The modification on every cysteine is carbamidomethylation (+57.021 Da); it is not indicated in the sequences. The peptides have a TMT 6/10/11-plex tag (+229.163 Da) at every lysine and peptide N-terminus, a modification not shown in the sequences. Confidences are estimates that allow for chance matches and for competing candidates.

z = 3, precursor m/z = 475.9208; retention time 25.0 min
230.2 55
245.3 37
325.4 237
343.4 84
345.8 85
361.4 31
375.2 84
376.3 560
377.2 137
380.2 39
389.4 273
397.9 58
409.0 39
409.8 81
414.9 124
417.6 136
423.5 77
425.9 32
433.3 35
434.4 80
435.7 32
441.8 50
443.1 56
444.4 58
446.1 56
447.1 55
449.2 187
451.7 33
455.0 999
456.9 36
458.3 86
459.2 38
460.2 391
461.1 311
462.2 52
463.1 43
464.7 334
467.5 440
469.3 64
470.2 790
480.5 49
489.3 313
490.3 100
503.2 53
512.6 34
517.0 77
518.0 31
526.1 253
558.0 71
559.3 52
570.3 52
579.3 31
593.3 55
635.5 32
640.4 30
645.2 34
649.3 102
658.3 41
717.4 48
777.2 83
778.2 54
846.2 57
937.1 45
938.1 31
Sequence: TM[+15.9949]DPSCLK (confidence 0.98)
Elemental formula: C54[13C]8H106N12[15N]2O19S2
Calculated monoisotopic mass: 1424.7409 Da
Mass error: -0.2 ppm
Cleavages seen: 5 of 7
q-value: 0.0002
Source protein: Histone acetyltransferase KAT7 (KAT7, O95251)
Neutral mass: 1424.741 Da
Stretches of unproven order: T1-D3
Peak assignments:
325.4: y3++
345.8: b4++
376.3: y1
377.2: y1 isotope
389.4: b5++
417.6: y5++
460.2: b6-H2O++ or b2-H2O
470.2: precursor-H2O+++
489.3: y2
490.3: y2 isotope
526.1: b7++
593.3: b3
649.3: y3
777.2: b5
778.2: b5 isotope

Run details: The sample analysed here came from Homo sapiens. Sample details: run type: fraction series; material: hiPSC-derived pancreatic endocrine cells and adult pancreatic islets (mixed in TMT pool); extract: basic pH reversed-phase peptide fraction. The protease here was trypsin. Mass spectrometer: Orbitrap Fusion. Fragmentation method: CID. Expect fragment mass errors of up to 0.5 m/z.